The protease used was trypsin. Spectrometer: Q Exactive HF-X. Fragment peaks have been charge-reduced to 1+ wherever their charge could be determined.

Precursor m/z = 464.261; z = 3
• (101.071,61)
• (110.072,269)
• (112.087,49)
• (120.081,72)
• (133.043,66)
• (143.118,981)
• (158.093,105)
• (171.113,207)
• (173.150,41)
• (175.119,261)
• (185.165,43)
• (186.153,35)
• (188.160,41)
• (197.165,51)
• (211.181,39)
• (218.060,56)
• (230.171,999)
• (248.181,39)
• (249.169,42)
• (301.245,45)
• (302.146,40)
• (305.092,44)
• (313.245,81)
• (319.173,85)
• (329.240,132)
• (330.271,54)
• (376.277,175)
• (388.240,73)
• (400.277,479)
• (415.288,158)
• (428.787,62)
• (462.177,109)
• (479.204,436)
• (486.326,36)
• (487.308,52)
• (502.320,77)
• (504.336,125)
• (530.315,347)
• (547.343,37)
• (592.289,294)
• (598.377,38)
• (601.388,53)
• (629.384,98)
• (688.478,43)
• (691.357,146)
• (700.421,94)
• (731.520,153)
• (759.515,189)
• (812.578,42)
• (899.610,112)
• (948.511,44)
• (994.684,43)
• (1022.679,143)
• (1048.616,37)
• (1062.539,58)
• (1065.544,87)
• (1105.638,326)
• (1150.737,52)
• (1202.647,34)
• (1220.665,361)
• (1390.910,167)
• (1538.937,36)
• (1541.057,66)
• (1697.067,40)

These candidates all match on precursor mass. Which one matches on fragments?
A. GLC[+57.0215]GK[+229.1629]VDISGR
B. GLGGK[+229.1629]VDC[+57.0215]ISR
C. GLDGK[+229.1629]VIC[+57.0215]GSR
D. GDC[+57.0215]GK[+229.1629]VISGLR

C
Matches among the b and y ions: 4 for A, 3 for B, 10 for C and 1 for D.

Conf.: 0.99
Assigned peaks:
  112.087 R-NH3 immonium
  133.043 C(cam) immonium
  143.118 a2
  158.093 y1-NH3
  171.113 b2
  175.119 y1
  230.171 whole tag
  302.146 y3-NH3
  305.092 C[+57.0215]GS internal
  319.173 y3
  462.177 y4-NH3
  479.204 y4
  530.315 DGK[+229.1629] internal
  592.289 y5
  629.384 DGK[+229.1629]V internal
  691.357 y6
  700.421 b5
  1048.616 y7
  1105.638 y8
  1202.647 y9-H2O
  1220.665 y9